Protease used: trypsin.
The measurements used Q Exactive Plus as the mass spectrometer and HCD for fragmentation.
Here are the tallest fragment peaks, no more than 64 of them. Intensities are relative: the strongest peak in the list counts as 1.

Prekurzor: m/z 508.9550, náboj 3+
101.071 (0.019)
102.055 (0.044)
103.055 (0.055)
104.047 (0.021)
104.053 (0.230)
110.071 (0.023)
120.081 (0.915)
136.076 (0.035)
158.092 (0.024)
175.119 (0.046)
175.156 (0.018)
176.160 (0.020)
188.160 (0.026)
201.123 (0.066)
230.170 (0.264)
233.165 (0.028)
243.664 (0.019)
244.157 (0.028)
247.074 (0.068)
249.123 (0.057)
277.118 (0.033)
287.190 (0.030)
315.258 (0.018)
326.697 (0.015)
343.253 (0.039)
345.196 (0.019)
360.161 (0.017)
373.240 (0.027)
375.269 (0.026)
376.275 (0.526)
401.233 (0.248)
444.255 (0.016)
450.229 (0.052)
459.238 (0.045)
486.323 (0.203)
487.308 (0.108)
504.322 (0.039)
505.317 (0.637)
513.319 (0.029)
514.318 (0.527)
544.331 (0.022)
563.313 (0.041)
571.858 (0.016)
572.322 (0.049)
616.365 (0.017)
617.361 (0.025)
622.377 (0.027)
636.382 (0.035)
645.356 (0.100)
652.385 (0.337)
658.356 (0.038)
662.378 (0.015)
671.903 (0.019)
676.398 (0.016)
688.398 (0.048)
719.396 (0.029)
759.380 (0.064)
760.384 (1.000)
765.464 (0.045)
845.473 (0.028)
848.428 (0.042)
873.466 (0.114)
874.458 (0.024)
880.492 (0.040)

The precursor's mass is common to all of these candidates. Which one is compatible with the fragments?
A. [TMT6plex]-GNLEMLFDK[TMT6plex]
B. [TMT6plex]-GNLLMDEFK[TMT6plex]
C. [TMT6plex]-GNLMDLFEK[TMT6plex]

C, sequence [TMT6plex]-GNLMDLFEK[TMT6plex].

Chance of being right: 99%
Peak annotations: Imm-E = 102.055 | Imm-M = 104.053 | Imm-F = 120.081 | intact tag = 230.170 | y2-H2O^2 = 244.157 | MD internal = 247.074 | FE-CO internal = 249.123 | FE internal = 277.118 | b1 = 287.190 | y3^2 = 326.697 | a2 = 373.240 | y1 = 376.275 | b2 = 401.233 | a3 = 486.323 | y2-H2O = 487.308 | y2 = 505.317 | b3 = 514.318 | a4 = 617.361 | b4 = 645.356 | y3 = 652.385 | b5 = 760.384 | y4 = 765.464 | a6 = 845.473 | b6 = 873.466 | y5 = 880.492